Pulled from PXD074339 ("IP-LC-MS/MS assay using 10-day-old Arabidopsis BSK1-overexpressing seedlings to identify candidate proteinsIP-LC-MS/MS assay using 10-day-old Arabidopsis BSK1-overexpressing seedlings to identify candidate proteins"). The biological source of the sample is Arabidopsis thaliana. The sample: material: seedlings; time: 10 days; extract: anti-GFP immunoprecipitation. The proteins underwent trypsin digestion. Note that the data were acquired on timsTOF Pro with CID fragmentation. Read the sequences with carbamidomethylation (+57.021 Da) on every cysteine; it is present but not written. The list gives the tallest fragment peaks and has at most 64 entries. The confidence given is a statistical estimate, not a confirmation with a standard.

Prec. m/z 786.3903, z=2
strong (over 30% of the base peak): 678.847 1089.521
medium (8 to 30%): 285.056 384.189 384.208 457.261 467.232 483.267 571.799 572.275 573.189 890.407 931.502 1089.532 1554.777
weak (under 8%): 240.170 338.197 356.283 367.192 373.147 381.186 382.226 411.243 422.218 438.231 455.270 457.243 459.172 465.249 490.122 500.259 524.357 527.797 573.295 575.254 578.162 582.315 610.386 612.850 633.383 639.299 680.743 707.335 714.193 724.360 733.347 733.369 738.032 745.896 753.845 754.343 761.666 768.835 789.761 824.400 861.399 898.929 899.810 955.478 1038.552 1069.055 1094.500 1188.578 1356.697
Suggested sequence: NTPAVPCIFDPQGR
Reliability: 90%
Modifications: only the fixed ones
Formula: C68H106N20O21S
Calculated mass: 1570.7562 Da
Precursor mass error: +6.3 ppm
Explained intensity: 35%
Backbone bonds with an ion: 5 of 13
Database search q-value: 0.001
Stretches of unproven order: N1-T2, P3-A4, P6-F9, P11-R14
Fragment annotation: 384.19 b(4), 457.24 y(4), 465.25 b(5)-H2O, 572.28 y(5), 678.85 y(12)^2, 1089.52 y(9), 1188.58 y(10), 1356.70 y(12)